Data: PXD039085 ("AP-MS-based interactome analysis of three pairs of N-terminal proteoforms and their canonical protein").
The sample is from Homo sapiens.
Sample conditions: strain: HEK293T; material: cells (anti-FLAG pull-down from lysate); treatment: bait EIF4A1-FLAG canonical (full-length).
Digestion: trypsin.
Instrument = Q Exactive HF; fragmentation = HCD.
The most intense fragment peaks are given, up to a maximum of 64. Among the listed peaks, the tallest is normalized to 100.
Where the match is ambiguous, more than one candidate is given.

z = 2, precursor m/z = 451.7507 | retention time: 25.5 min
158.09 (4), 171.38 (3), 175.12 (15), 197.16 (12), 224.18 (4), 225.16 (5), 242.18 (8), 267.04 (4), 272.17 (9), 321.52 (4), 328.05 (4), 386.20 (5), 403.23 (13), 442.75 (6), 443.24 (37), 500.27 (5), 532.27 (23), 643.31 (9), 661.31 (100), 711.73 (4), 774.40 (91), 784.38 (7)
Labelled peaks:
158.09,y1-17
175.12,y1
224.18,b2-18
225.16,b2-17
242.18,b2
386.20,y3-17
403.23,y3
442.75,p-18(2+)
443.24,p-17(2+)
500.27,b4
532.27,y4
643.31,y5-18
661.31,y5
774.40,y6
Candidate peptides:
1. KLEEVER - 0.85
2. none of these - 0.15
Chemical formula: C38H67N11O14
Theoretical neutral mass: 901.4869 Da
Precursor error: -0.1 ppm
Share of listed intensity explained: 87%
Bonds covered: 5 of 6
Order not shown by the fragments: V5-E6